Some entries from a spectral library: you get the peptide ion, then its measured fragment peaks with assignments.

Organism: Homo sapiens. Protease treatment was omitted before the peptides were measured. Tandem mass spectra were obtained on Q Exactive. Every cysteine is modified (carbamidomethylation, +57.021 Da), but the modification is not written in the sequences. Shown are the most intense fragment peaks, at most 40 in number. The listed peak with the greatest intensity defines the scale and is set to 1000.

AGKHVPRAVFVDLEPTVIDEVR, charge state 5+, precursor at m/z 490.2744
102.053 / 141 imm E
120.081 / 100 b3-H2O^2
129.102 / 67
171.112 / 107 int AV
175.119 / 65 y1
181.097 / 143 int PT-H2O
199.107 / 35 int PT
201.123 / 86 int TV
229.118 / 59 int DL
274.187 / 151 y2
316.174 / 54 y5^2
345.879 / 42
376.208 / 46 b4-H2O
401.986 / 64
403.229 / 140 y3
418.996 / 71
419.994 / 259
449.088 / 77
467.101 / 49
475.003 / 61
493.288 / 43 b5
508.840 / 77
518.255 / 488 y4
622.315 / 39
631.339 / 489 y5
681.895 / 34
730.408 / 170 y6
785.428 / 52
831.456 / 60 y7
841.438 / 53
910.492 / 70 y8-H2O
916.546 / 215 b9
928.506 / 137 y8
1063.616 / 532 b10
1162.688 / 82 b11
1277.689 / 132
1277.709 / 970 b12
1390.790 / 606 b13
1519.837 / 1000 b14
1699.917 / 110 b16-H2O
Estimated confidence: confident, 99%